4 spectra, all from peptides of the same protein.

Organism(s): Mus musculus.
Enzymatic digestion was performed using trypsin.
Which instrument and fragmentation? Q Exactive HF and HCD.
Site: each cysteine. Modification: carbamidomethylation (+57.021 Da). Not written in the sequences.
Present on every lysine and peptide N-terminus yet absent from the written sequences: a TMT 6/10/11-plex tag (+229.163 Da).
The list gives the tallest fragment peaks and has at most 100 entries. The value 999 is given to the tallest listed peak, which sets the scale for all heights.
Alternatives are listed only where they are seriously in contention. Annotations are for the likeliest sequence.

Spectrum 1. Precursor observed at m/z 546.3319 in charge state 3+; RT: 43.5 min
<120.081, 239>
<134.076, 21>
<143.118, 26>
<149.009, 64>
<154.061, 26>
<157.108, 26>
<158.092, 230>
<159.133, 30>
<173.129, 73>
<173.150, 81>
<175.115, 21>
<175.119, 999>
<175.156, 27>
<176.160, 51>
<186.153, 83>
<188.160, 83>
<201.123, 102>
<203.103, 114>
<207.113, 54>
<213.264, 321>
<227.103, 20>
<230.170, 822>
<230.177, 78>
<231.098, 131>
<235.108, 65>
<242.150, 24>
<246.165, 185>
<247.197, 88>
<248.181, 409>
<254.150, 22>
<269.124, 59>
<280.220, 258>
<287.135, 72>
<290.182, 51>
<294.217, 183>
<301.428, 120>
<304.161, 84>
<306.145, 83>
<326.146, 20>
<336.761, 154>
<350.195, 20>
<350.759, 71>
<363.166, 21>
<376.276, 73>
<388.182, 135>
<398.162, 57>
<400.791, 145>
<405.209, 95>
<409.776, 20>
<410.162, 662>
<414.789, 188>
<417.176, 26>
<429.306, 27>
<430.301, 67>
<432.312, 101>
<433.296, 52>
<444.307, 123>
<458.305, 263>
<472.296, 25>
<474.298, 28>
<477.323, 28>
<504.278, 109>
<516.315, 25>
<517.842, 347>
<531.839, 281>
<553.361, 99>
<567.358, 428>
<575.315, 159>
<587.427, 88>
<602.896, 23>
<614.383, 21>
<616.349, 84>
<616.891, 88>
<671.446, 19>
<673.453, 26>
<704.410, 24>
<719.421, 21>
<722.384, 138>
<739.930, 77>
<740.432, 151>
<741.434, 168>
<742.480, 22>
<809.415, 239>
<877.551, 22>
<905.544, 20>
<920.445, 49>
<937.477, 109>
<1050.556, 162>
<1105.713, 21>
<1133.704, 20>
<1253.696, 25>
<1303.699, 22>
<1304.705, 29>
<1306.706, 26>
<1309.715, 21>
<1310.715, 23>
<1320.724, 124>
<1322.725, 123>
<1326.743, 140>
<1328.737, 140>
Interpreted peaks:
120.081: imm F
157.108: y1-H2O
158.092: y1-NH3
175.119: y1
230.170: cleaved tag
287.135: y2-NH3
294.217: b1++
304.161: y2
306.145: SFA internal
350.759: b2++
363.166: QSF internal
388.182: y3-NH3
405.209: y3
414.789: b3++
458.305: b4++
504.278: y4
531.839: b5++
567.358: b6++
575.315: y5
587.427: b1
616.891: b7++
722.384: y6
809.415: y7
920.445: y8-NH3
937.477: y8
1050.556: y9
1105.713: a6
1133.704: b6
Possible sequences: {"KLQSFAVTER": "secure, 99%"}

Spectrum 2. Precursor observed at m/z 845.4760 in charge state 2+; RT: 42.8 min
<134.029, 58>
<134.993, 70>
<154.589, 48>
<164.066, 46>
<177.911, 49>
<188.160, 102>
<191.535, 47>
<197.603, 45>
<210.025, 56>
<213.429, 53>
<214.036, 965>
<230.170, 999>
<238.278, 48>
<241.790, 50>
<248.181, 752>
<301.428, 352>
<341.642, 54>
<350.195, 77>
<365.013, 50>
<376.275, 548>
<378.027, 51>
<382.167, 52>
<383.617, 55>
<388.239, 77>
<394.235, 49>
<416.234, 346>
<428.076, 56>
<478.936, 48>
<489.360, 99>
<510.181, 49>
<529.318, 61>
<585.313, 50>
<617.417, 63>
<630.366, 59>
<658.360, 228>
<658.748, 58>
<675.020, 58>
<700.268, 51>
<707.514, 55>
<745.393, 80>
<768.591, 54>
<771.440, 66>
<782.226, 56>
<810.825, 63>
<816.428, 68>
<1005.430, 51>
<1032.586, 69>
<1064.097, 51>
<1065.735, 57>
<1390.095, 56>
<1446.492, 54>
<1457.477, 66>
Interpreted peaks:
230.170: cleaved tag
376.275: y1
388.239: a2
416.234: b2
489.360: y2
529.318: b3
617.417: y3
630.366: a4
658.360: b4
745.393: b5
816.428: b6
1032.586: y7
Possible sequences: {"GELESAQEQIK": "secure, 99%"}

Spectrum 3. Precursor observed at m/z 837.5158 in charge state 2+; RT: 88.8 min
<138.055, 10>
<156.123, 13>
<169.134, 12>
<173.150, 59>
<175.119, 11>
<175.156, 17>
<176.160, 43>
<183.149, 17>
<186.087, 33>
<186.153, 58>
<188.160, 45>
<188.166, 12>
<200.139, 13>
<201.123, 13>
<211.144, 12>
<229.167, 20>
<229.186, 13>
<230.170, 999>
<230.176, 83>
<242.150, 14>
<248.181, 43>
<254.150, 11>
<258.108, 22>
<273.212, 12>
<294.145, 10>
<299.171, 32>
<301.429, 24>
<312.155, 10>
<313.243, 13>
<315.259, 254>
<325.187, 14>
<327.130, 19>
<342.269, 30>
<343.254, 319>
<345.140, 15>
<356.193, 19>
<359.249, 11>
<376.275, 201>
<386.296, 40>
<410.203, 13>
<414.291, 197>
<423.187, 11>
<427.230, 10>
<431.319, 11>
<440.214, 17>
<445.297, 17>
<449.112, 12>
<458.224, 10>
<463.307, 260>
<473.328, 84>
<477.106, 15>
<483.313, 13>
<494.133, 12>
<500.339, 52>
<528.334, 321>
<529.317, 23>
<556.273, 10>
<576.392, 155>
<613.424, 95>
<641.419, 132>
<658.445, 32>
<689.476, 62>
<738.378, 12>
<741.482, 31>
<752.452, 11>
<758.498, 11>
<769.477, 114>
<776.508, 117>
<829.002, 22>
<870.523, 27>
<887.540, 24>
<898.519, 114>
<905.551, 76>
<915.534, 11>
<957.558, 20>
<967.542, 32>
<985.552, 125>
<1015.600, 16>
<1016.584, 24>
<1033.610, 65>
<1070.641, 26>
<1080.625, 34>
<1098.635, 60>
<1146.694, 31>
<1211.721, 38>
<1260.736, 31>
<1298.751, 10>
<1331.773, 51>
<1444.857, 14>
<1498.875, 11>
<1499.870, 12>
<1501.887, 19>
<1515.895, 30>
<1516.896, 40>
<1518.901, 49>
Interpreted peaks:
186.087: AN internal
201.123: SL internal
230.170: cleaved tag
242.150: LQ internal
258.108: QE internal
299.171: ANL internal
315.259: a1
327.130: QES-H2O internal
343.254: b1
345.140: QES internal
356.193: NLQ internal
359.249: y1-NH3
376.275: y1
386.296: a2
414.291: b2
427.230: ANLQ internal
445.297: y2-H2O
458.224: LQES internal
463.307: y2
500.339: a3
528.334: b3
576.392: y3
613.424: a4
641.419: b4
689.476: y4
741.482: a5
752.452: b5-NH3
758.498: y5-H2O
769.477: b5
776.508: y5
829.002: p-NH3++
870.523: a6
887.540: y6-H2O
898.519: b6
905.551: y6
957.558: a7
967.542: b7-H2O
985.552: b7
1015.600: y7-H2O
1016.584: y7-NH3
1033.610: y7
1070.641: a8
1080.625: b8-H2O
1098.635: b8
1146.694: y8
1211.721: b9
1260.736: y9
1298.751: b10
1331.773: y10
Possible sequences: {"IANLQESLLSK": "secure, 99%"}

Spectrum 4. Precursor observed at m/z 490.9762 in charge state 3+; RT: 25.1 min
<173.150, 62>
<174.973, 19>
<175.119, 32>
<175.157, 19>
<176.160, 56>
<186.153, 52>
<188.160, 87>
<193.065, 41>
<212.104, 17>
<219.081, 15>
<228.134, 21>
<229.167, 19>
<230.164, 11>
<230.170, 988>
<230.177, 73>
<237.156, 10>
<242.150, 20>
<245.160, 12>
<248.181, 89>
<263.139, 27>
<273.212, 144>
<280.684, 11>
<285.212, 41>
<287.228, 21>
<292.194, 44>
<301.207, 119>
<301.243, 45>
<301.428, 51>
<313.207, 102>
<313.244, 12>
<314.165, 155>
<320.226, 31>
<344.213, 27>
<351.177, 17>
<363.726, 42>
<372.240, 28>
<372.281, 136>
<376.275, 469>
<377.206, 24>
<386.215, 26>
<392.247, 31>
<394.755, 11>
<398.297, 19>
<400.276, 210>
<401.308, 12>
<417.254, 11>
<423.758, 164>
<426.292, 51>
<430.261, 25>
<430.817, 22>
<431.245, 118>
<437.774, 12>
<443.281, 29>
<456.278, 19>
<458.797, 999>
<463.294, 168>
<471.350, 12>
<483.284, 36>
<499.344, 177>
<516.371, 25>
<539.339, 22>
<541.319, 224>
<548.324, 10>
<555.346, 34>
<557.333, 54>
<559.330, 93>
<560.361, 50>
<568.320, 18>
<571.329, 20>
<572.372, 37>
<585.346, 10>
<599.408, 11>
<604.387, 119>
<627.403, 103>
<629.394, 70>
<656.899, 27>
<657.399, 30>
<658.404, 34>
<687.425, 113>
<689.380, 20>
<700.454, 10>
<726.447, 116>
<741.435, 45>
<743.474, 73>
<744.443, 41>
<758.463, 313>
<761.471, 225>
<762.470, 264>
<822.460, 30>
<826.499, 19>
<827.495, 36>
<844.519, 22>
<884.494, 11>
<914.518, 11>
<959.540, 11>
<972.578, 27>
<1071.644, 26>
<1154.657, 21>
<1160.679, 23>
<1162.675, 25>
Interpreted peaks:
212.104: PGG internal
230.170: cleaved tag
273.212: a1
301.207: b1
363.726: y5-NH3++
372.240: y5++
372.281: a2
376.275: y1
400.276: b2
471.350: a3
499.344: b3
548.324: b9++
572.372: y3-NH3
599.408: a4
627.403: b4
629.394: y4-NH3
726.447: y5-NH3
743.474: y5
827.495: y6-NH3
844.519: y6
972.578: y7
1071.644: y8
Possible sequences: {"AVVQTPGGRK": "secure, 99%"}

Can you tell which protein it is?
Centrosomal protein of 135 kDa (Cep135, Q6P5D4).

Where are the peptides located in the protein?
AVVQTPGGRK (152-161), KLQSFAVTER (409-418), GELESAQEQIK (692-702), IANLQESLLSK (750-760).

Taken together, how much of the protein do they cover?
Coverage 4% (42/1140 residues).